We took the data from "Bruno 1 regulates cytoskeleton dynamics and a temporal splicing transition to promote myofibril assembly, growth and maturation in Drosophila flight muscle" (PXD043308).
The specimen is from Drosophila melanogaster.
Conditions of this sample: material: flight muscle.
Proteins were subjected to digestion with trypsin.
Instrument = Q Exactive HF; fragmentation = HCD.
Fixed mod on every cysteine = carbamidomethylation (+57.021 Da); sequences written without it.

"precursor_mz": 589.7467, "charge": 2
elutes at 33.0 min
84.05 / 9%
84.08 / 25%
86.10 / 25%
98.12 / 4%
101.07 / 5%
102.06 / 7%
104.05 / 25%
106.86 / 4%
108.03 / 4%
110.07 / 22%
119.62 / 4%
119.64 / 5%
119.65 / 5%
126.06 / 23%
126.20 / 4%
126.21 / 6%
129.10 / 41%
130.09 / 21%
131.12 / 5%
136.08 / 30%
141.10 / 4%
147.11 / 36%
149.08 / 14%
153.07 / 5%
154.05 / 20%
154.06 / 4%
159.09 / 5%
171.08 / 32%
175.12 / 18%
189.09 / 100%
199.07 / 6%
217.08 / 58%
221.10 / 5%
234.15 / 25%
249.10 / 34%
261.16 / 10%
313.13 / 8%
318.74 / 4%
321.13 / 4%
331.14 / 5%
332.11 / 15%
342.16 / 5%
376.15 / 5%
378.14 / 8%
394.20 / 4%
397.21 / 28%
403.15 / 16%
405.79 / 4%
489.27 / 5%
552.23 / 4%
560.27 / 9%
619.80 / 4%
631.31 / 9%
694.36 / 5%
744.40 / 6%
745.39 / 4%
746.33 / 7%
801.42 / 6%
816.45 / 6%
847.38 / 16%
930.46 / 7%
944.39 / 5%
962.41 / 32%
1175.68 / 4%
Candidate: SEDTDAYYSK
Conf.: 99%
Other contenders: none close
Calculated monoisotopic mass: 1177.4775 Da | Mass error: +1.1 ppm | Neutral mass: 1177.479 Da | Stretches of unproven order: S1-E2
Interpreted peaks: immonium E-H2O at 84.05 | immonium K-NH3 at 84.08 | immonium E at 102.06 | y1-H2O at 129.10 | y1-NH3 at 130.09 | immonium Y at 136.08 | y1 at 147.11 | a2 at 189.09 | b2-H2O at 199.07 | b2 at 217.08 | y2 at 234.15 | b3 at 332.11 | y3 at 397.21 | DTDA internal at 403.15 | y4 at 560.27 | y5 at 631.31 | y6 at 746.33 | y7 at 847.38 | y8 at 962.41